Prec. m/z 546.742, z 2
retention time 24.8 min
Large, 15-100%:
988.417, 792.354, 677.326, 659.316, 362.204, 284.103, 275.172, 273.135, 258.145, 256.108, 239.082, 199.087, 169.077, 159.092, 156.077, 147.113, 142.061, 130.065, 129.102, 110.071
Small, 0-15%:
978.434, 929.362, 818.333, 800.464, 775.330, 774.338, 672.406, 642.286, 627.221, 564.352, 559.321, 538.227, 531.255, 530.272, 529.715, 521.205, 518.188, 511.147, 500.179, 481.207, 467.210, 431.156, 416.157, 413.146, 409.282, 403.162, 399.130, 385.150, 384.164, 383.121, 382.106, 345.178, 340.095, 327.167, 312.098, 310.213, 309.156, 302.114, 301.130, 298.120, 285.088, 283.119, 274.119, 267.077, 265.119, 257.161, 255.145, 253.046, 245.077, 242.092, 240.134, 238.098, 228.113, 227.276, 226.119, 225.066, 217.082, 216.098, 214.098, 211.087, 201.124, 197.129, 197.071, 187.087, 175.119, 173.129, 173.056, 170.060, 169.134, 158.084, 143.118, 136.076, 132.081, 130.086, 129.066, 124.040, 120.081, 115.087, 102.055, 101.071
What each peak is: 147.113 (y1 +K); 275.172 (y2 +Q); 362.204 (y3 +S); 677.326 (y5 +EW); 792.354 (y6 +D); 978.434 (y7 +W); 301.130 (b2 +NW); 416.157 (b3 +D); 129.102 (y1-H2O); 130.086 (y1-NH3); 257.161 (y2-H2O); 258.145 (y2-NH3); 345.178 (y3-NH3); 530.272 (y4-H2O); 531.255 (y4-NH3); 659.316 (y5-H2O); 774.338 (y6-H2O); 775.330 (y6-NH3); 481.207 (y7-NH3++); 283.119 (b2-H2O); 284.103 (b2-NH3); 399.130 (b3-NH3); 273.135 (a2); 538.227 (prec-NH3++); 216.098 (internal SQ); 217.082 (internal DE-CO); 245.077 (internal DE); 256.108 (internal WS-H2O); 274.119 (internal WS); 302.114 (internal WD); 385.150 (internal EWS-H2O); 403.162 (internal EWS); 413.146 (internal WDE-H2O); 431.156 (internal WDE); 518.188 (internal DEWS); 101.071 (imm. Q); 102.055 (imm. E); 159.092 (imm. W)
Ranking:
* NWDEWSQK, 99%
Modifications: none
Calculated mass: 1091.4672 Da
Explained intensity: 57%
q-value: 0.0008
Observed mass: 1091.469 Da
Peptide ends: one end was not made by the enzyme
Order not shown by the fragments: E4-W5

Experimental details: For digestion, trypsin was used. MS2 fragmentation method: HCD.